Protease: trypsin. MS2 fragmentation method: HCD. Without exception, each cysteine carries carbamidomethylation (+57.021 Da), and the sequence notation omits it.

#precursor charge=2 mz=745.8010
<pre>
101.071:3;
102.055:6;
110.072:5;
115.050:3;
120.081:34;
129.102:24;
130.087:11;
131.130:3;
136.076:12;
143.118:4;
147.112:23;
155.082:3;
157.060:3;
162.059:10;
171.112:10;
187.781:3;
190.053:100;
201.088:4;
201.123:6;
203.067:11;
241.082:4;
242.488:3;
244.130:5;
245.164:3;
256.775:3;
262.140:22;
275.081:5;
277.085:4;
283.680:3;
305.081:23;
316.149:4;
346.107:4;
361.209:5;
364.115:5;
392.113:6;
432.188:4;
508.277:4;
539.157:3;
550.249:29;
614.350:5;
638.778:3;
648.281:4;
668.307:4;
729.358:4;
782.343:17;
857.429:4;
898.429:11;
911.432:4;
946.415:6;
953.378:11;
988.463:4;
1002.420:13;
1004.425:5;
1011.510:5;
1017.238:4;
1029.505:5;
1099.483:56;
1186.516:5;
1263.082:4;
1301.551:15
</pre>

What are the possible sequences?
1. (ac)-M(ox)DSPGYNCFVDK, almost certain, 99%

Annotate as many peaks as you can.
{"120.081": "immonium F", "129.102": "y1-H2O", "130.087": "y1-NH3", "136.076": "immonium Y", "147.112": "y1", "155.082": "PG internal", "162.059": "a1", "190.053": "b1", "203.067": "DS internal", "241.082": "b2-CH4SO", "244.130": "y2-H2O", "262.140": "y2", "275.081": "NC internal", "277.085": "a2", "305.081": "b2", "361.209": "y3", "364.115": "a3", "392.113": "b3", "432.188": "PGYN internal", "508.277": "y4", "550.249": "y9(2+)", "668.307": "y5", "782.343": "y6", "1002.420": "y8", "1099.483": "y9", "1186.516": "y10", "1301.551": "y11"}

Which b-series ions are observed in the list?
b1, b2 and b3.

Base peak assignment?
That peak, m/z 190.053, is b1: the first residue (M), charge 1+.